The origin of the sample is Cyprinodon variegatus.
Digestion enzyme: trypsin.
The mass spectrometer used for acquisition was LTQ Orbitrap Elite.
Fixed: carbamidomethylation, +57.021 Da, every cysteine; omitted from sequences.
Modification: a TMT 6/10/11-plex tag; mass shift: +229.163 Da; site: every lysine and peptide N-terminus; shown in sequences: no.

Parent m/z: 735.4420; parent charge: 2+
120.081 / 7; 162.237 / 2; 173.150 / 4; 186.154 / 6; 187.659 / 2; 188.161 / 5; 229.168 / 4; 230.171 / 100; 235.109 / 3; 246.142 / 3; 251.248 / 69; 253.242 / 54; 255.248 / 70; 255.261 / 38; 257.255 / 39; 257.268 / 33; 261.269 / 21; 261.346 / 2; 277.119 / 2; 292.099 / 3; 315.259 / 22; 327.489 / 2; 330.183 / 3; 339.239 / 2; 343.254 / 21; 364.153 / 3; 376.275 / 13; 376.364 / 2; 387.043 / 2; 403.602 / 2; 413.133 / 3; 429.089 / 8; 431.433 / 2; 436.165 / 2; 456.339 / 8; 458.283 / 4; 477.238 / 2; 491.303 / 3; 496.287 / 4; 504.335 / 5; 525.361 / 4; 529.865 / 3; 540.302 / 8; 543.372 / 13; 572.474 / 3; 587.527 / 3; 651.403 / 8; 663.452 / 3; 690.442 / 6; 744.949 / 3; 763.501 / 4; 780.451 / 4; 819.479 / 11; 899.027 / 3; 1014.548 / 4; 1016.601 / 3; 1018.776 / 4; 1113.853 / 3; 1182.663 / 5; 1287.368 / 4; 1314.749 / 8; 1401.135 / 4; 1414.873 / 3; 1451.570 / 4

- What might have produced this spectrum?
  ILSFEFQK
Posterior probability: 99%
Could also be: nothing close

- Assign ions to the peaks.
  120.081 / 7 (immonium F); 162.237 / 2 (?); 173.150 / 4 (?); 186.154 / 6 (?); 187.659 / 2 (?); 188.161 / 5 (?); 229.168 / 4 (?); 230.171 / 100 (tag ion); 235.109 / 3 (?); 246.142 / 3 (?); 251.248 / 69 (?); 253.242 / 54 (?); 255.248 / 70 (?); 255.261 / 38 (?); 257.255 / 39 (?); 257.268 / 33 (?); 261.269 / 21 (?); 261.346 / 2 (?); 277.119 / 2 (?); 292.099 / 3 (?); 315.259 / 22 (a1); 327.489 / 2 (?); 330.183 / 3 (?); 339.239 / 2 (?); 343.254 / 21 (b1); 364.153 / 3 (?); 376.275 / 13 (y1); 376.364 / 2 (?); 387.043 / 2 (?); 403.602 / 2 (?); 413.133 / 3 (?); 429.089 / 8 (?); 431.433 / 2 (?); 436.165 / 2 (?); 456.339 / 8 (b2); 458.283 / 4 (?); 477.238 / 2 (?); 491.303 / 3 (?); 496.287 / 4 (?); 504.335 / 5 (y2); 525.361 / 4 (b3-H2O); 529.865 / 3 (?); 540.302 / 8 (?); 543.372 / 13 (b3); 572.474 / 3 (?); 587.527 / 3 (?); 651.403 / 8 (y3); 663.452 / 3 (?); 690.442 / 6 (b4); 744.949 / 3 (?); 763.501 / 4 (?); 780.451 / 4 (y4); 819.479 / 11 (b5); 899.027 / 3 (?); 1014.548 / 4 (y6); 1016.601 / 3 (?); 1018.776 / 4 (?); 1113.853 / 3 (?); 1182.663 / 5 (?); 1287.368 / 4 (?); 1314.749 / 8 (?); 1401.135 / 4 (?); 1414.873 / 3 (?); 1451.570 / 4 (?)

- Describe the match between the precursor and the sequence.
  The calculated value is m/z 735.4420, and the resulting error is -0.1 ppm.

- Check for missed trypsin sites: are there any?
  Count: 0.

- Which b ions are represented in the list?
  b1, b2, b3, b4 and b5.